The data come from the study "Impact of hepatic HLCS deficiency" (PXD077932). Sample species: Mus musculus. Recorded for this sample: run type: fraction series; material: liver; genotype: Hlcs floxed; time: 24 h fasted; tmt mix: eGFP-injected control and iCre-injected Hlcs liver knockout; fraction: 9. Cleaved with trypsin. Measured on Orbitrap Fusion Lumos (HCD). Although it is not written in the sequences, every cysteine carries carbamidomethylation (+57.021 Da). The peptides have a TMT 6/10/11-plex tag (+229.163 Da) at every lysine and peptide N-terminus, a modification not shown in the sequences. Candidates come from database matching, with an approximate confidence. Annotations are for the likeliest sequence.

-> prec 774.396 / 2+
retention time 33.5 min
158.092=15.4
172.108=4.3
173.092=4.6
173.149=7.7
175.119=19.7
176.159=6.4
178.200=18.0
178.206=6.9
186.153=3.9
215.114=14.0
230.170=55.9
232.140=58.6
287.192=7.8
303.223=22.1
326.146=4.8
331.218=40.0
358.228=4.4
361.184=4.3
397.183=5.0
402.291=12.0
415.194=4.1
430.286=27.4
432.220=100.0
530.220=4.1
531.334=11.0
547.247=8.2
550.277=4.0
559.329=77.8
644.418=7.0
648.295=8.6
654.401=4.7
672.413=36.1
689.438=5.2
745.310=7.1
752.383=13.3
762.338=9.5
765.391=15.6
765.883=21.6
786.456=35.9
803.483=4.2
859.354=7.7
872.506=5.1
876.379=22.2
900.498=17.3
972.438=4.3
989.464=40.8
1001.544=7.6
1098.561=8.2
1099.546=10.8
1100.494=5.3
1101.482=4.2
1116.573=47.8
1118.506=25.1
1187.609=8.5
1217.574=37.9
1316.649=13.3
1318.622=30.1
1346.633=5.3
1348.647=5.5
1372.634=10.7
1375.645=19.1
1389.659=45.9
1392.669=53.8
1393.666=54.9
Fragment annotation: y1-17 = 158.092; y1 = 175.119; y2-17 = 215.114; whole tag = 230.170; y2 = 232.140; a1 = 303.223; b1 = 331.218; y3 = 361.184; a2 = 402.291; y4-17 = 415.194; b2 = 430.286; y4 = 432.220; y5-17 = 530.220; a3 = 531.334; y5 = 547.247; b3 = 559.329; a4 = 644.418; y6 = 648.295; b4-18 = 654.401; b4 = 672.413; y7-17 = 745.310; y7 = 762.338; precursor-18^2 = 765.391; precursor-17^2 = 765.883; b5 = 786.456; y8-17 = 859.354; a6 = 872.506; y8 = 876.379; b6 = 900.498; y9-17 = 972.438; y9 = 989.464; b7 = 1001.544; b8-18 = 1098.561; b8-17 = 1099.546; y10-18 = 1100.494; y10-17 = 1101.482; b8 = 1116.573; y10 = 1118.506; b9 = 1187.609; y11 = 1217.574; b10 = 1316.649
Best candidate: TVEINNTDAEGR
Reliability: 0.99
From protein: Probable aminopeptidase NPEPL1 (Npepl1, Q6NSR8)
Position in protein: 335-346
Species: Mus musculus
Precursor neutral mass: 1546.777 Da